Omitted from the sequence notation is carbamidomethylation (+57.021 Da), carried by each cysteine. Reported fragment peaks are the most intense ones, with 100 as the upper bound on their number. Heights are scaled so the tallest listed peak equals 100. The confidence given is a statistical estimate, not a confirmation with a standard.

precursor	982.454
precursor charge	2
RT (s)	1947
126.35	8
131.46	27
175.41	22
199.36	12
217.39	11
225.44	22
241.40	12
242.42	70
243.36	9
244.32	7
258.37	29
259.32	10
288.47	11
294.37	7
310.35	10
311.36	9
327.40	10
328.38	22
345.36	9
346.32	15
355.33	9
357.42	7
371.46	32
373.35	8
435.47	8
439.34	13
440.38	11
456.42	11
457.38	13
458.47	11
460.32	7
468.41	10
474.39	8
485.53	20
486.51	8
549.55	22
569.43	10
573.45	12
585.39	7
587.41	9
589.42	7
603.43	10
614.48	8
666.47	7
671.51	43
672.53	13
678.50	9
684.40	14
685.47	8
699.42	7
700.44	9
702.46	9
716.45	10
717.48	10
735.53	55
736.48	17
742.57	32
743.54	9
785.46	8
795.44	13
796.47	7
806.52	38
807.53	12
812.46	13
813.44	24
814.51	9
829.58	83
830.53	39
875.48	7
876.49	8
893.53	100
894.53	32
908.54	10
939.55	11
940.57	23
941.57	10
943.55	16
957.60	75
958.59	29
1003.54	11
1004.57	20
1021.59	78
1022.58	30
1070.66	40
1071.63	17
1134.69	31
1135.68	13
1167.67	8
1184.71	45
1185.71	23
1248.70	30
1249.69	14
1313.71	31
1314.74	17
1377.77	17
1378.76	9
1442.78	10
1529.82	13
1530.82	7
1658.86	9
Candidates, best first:
#1 IQESEENLQSAGENM[Oxidation]IR - high, 99%
Mods: oxidation on M15
Chemical formula: C78H130N24O33S
Calculated monoisotopic mass: 1962.8953 Da
Intensity explained: 43%
Bond coverage: 14 of 16
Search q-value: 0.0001
Protein match: Tropomyosin (A0A913XTS2)
Residues: 148-164
Observed mass: 1962.893 Da
Residues the ladder does not order: I1-Q2, S4-E5
Fragment ions: y8 893.53, y9 1021.59, b2 242.42, y6 735.53, y7 806.52, b3 371.46, y8 M+1 894.53, y10 1134.69, y9 M+1 1022.58, y11 1248.70, b7-NH3 813.44, y1 175.41, y4 549.55, y9-NH3 1004.57, y12 1377.77, y6 M+1 736.48, b8 943.55, y11 M+1 1249.69, b14 1529.82, y10 M+1 1135.68, b7-H2O 812.46, y7 M+1 807.53, y2 288.47, b5-H2O 569.43, b6 716.45, y12 M+1 1378.76, b15-H2O 1658.86, b5 587.41, y5 678.50, b7-NH3 M+1 814.51, y8-NH3 876.49, y3 435.47, b14 M+1 1530.82, y8-H2O 875.48, b6-NH3 699.42

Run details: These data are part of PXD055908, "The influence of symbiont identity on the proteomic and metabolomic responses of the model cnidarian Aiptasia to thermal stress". The sample analysed here came from Exaiptasia diaphana. Experimental condition: material: host tissue fraction (symbionts removed). The digest was prepared with trypsin. Peptides were fragmented with HCD and the spectra were recorded on Orbitrap Fusion Lumos. MS2 resolution: low (0.5 m/z tolerance).